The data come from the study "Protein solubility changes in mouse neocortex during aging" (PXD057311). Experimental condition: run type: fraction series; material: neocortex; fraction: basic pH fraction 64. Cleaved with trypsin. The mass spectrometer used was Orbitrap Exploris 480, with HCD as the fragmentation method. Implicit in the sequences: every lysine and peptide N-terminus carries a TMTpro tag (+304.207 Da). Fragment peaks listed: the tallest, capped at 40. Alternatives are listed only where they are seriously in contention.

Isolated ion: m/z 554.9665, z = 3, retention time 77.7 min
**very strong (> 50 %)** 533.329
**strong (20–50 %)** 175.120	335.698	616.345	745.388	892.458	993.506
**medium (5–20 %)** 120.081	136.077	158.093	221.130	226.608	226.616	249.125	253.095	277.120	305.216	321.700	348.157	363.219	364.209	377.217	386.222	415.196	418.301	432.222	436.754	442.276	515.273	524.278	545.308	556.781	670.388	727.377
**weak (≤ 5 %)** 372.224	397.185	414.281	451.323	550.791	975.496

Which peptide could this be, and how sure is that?
* LDHTFEALQER 0.99

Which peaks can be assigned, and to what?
{"F immonium": 120.081, "y1-NH3": 158.093, "y1": 175.120, "TF-CO internal": 221.130, "TF internal": 249.125, "DH internal": 253.095, "FE internal": 277.120, "tag ion": 305.216, "b3++": 335.698, "FEA internal": 348.157, "b4-H2O++": 377.217, "b4++": 386.222, "y3-NH3": 415.196, "b1": 418.301, "y3": 432.222, "b6-H2O++": 515.273, "b6++": 524.278, "b2": 533.329, "y4": 545.308, "b7-H2O++": 550.791, "y9-H2O++": 556.781, "y5": 616.345, "b3": 670.388, "y6-H2O": 727.377, "y6": 745.388, "y7": 892.458, "y8-H2O": 975.496, "y8": 993.506}

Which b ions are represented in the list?
b1, b2, b3, b4 and b6.

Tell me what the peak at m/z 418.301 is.
m/z 418.301 is labelled b1, which refers to the first residue (L), charge 1+.